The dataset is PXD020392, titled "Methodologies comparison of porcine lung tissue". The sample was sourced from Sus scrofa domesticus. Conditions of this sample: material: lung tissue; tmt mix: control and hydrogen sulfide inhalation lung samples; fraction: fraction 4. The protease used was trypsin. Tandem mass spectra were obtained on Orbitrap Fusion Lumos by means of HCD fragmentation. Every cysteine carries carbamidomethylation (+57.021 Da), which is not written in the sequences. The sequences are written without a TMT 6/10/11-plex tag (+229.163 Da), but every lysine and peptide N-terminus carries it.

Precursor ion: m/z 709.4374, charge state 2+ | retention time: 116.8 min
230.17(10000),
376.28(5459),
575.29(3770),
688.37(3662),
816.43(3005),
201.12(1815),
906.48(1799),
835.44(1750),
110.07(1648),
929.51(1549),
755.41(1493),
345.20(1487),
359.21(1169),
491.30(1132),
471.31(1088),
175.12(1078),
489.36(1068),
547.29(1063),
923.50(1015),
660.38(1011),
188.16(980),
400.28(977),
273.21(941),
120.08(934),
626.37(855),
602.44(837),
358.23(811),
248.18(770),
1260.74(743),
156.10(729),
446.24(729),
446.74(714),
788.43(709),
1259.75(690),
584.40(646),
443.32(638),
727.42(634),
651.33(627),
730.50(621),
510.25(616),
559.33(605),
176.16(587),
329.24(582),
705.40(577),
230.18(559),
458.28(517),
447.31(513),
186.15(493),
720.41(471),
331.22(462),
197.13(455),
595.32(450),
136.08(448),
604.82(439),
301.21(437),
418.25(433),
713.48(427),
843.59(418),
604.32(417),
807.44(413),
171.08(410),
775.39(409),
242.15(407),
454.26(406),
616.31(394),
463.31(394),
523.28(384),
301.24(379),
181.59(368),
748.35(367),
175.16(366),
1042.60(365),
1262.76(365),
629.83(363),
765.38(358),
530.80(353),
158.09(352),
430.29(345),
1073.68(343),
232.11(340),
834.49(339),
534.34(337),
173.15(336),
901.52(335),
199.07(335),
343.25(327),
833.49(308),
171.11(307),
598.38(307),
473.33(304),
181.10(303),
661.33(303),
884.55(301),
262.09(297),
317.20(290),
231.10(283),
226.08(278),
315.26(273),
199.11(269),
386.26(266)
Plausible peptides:
1) DTEIQLLK | near certain, 99%
Modified residues: only the fixed ones; Molecular formula: C58[13C]8H114N12[15N]2O19; Theoretical neutral mass: 1416.8594 Da; Mass error: +0.6 ppm; Intensity explained: 44%; Protein match: Centrosomal protein 135 (CEP135, A0A8D0IB09); Protein positions: 1055-1062; Organism: Sus scrofa; Neutral mass: 1416.860 Da; Residues the ladder does not order: none
Labelled peaks: y1 376.28, y2 489.36, y3 602.44, y4 730.50, y5 843.59, y7 1073.68, b1 345.20, b2 446.24, b3 575.29, b4 688.37, b5 816.43, b6 929.51, b7 1042.60, y4-NH3 713.48, a1 317.20, a2 418.25, a3 547.29, a4 660.38, a5 788.43, a6 901.52, whole tag 230.17